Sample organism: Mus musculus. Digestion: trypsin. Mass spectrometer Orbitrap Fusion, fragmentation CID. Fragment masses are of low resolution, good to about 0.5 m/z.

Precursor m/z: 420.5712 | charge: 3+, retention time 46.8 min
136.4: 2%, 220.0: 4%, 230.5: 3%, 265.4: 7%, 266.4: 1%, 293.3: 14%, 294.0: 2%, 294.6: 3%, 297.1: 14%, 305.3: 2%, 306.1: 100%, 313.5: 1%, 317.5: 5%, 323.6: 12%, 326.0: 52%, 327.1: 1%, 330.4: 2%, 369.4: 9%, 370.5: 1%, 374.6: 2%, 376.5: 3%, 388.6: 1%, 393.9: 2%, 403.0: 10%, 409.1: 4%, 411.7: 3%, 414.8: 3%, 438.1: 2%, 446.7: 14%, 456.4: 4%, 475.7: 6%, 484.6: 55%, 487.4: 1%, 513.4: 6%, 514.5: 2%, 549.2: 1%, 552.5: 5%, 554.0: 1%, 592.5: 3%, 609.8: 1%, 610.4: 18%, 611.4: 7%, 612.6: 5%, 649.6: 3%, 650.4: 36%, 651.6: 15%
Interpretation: YEK(+229.16)PGSPPR (98%)
Monoisotopic mass: 1258.6873 Da; Precursor error: +3.6 ppm; Intensity explained: 85%; Cleavages seen: 5 of 8; Protein: Fibronectin (Fn1, P11276); Residues: 2027-2035; Protein's organism: Mus musculus; Precursor neutral mass: 1258.692 Da; Stretches of unproven order: Y1-E2, P7-R9
Assignments:
136.4: 2% <n/a>, 220.0: 4% <n/a>, 230.5: 3% <n/a>, 265.4: 7% <a2>, 266.4: 1% <n/a>, 293.3: 14% <b2>, 294.0: 2% <n/a>, 294.6: 3% <n/a>, 297.1: 14% <y6-H2O²⁺ or y6-NH3²⁺>, 305.3: 2% <n/a>, 306.1: 100% <y6²⁺>, 313.5: 1% <n/a>, 317.5: 5% <n/a>, 323.6: 12% <y7³⁺>, 326.0: 52% <b3²⁺>, 327.1: 1% <n/a>, 330.4: 2% <n/a>, 369.4: 9% <y3>, 370.5: 1% <y3+i>, 374.6: 2% <n/a>, 376.5: 3% <n/a>, 388.6: 1% <n/a>, 393.9: 2% <n/a>, 403.0: 10% <b5²⁺>, 409.1: 4% <n/a>, 411.7: 3% <n/a>, 414.8: 3% <p-H2O³⁺>, 438.1: 2% <n/a>, 446.7: 14% <b6²⁺>, 456.4: 4% <y4>, 475.7: 6% <n/a>, 484.6: 55% <y7²⁺>, 487.4: 1% <n/a>, 513.4: 6% <y5>, 514.5: 2% <y5+i>, 549.2: 1% <n/a>, 552.5: 5% <n/a>, 554.0: 1% <n/a>, 592.5: 3% <y6-H2O>, 609.8: 1% <n/a>, 610.4: 18% <y6>, 611.4: 7% <y6+i>, 612.6: 5% <n/a>, 649.6: 3% <n/a>, 650.4: 36% <b3>, 651.6: 15% <b3+i>